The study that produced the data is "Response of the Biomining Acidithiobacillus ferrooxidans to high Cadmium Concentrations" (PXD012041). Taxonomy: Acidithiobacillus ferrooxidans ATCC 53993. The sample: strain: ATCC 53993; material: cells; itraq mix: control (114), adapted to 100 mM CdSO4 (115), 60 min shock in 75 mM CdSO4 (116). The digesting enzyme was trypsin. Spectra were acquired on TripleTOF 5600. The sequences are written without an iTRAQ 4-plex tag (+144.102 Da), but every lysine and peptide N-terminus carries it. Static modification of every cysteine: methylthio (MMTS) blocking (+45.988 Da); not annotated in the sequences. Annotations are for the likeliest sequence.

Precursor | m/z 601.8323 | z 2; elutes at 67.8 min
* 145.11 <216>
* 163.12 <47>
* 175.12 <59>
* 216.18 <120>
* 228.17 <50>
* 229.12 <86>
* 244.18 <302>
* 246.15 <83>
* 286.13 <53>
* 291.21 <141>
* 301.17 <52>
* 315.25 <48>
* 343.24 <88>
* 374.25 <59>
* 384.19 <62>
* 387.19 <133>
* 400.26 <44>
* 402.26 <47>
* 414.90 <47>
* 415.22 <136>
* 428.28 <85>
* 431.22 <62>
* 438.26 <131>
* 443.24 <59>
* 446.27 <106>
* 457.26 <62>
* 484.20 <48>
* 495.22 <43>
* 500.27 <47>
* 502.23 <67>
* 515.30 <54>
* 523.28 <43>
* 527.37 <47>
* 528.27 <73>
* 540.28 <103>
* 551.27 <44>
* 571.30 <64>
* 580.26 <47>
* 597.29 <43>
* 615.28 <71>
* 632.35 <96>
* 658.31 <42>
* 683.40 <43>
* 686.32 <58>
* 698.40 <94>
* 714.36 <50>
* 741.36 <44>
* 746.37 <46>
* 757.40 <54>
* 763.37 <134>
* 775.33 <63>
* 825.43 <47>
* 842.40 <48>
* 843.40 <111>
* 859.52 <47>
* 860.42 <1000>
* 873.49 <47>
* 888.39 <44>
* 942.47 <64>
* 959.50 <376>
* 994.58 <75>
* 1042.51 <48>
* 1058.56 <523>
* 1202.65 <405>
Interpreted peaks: {"175.12": "y1", "246.15": "y2", "446.27": "y4", "632.35": "y6", "763.37": "y7", "860.42": "y8", "959.50": "y9", "244.18": "b1", "757.40": "b6", "843.40": "y8-NH3", "942.47": "y9-NH3", "216.18": "a1", "315.25": "a2", "615.28": "PMGESL internal"}
Putative peptide: VVPMGESLAR
Assignment confidence: near certain
Other contenders: none found
Formula: C49[13C]3H91N14[15N]O15S | Precursor error: -9.2 ppm | Explained intensity: 39% | Bond coverage: 7 of 9 | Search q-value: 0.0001 | Order not fixed by the main ion series: G5-E6, S7-L8